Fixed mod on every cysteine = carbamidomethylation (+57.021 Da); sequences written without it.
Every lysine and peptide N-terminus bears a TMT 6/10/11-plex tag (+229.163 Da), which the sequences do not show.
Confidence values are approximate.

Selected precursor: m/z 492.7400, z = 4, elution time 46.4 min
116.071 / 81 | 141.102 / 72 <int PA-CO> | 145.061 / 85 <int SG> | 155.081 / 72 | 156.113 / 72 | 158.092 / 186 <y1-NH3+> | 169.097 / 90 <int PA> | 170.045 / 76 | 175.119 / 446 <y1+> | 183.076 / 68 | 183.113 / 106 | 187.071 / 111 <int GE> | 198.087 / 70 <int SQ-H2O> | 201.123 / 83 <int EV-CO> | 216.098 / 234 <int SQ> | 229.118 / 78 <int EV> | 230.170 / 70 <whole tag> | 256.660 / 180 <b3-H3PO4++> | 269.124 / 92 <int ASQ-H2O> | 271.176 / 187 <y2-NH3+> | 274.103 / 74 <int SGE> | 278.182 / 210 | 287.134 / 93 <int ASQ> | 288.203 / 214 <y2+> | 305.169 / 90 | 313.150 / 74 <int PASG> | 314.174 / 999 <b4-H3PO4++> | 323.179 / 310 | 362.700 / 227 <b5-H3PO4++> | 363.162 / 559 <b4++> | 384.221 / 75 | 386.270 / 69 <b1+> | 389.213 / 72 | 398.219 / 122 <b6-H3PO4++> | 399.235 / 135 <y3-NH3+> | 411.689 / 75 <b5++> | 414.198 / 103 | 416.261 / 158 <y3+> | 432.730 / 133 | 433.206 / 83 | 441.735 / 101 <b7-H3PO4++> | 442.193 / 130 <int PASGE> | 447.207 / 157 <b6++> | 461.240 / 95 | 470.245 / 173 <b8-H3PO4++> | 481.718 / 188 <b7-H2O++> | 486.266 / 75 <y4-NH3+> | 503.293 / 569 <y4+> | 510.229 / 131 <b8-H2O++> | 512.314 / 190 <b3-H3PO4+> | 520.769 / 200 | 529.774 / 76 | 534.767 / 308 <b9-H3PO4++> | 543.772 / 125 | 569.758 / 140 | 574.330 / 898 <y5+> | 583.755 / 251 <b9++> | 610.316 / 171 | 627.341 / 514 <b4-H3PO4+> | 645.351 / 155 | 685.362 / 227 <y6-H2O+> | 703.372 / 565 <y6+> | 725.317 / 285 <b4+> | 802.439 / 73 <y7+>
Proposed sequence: RGS(+79.97)DPASGEVEASQLR (confidence 0.99)
Calculated mass: 1966.9312 Da | Precursor mass error: -0.2 ppm | Intensity explained: 79% | Backbone bonds with an ion: 11 of 15 | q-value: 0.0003 | Precursor neutral mass: 1966.931 Da

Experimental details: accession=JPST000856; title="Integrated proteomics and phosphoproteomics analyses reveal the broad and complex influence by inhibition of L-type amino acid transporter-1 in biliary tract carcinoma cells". The sample originates from Homo sapiens. Sample details: strain: KKU-213; material: biliary tract cancer cells; extract: IMAC phosphopeptide enrichment. Protein digestion was performed with trypsin. Instrument for these spectra: Q Exactive.